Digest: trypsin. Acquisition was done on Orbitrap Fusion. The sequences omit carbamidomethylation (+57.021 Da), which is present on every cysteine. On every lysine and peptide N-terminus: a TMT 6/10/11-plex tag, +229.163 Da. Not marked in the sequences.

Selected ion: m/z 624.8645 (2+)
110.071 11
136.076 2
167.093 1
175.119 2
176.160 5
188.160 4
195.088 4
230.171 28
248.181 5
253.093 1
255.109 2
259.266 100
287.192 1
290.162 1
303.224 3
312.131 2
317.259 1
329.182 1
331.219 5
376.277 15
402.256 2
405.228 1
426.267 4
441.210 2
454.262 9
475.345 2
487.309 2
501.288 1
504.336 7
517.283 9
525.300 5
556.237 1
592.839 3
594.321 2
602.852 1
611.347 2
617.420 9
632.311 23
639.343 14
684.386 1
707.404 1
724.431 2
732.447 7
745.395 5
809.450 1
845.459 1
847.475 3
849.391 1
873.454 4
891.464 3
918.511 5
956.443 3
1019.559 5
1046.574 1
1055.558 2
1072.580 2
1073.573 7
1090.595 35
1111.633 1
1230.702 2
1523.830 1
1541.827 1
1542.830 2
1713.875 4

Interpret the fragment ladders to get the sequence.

The neutral mass calculated from the precursor m/z 624.8645 and charge 2+ is 1247.714 Da.

y ions in order from the C-terminus, measured from water plus a proton (19.018):
y1 376.277: +357.259 = K(+229.16)
y2 504.336: +128.059 = Q
y3 617.420: +113.084 = L/I
y4 732.447: +115.027 = D
y5 847.475: +115.028 = D
y6 918.511: +71.036 = A
Step from the last y ion to MH+: 330.21 = T with the terminal +229.16

The b ions, taken from the N-terminus, build up from a proton (1.007):
b1 331.219: +330.212 = T with the terminal +229.16
b2 402.256: +71.037 = A
b3 517.283: +115.027 = D
b4 632.311: +115.028 = D
b5 745.395: +113.084 = L/I
b6 873.454: +128.059 = Q
Interval from the last b ion to the full peptide (MH+ less H2O): 357.26 = K(+229.16)

The peptide matched here is TADDIQK; its mass is calculated as 1247.713 Da. The masses do not tell L from I, so that choice is not read from the ladders.

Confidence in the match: 0.99
Fragment annotation: {"230.171": "intact tag", "303.224": "a1", "331.219": "b1", "376.277": "y1", "402.256": "b2", "487.309": "y2-NH3", "504.336": "y2", "517.283": "b3", "617.420": "y3", "632.311": "b4", "732.447": "y4", "745.395": "b5", "845.459": "a6", "847.475": "y5", "873.454": "b6", "918.511": "y6"}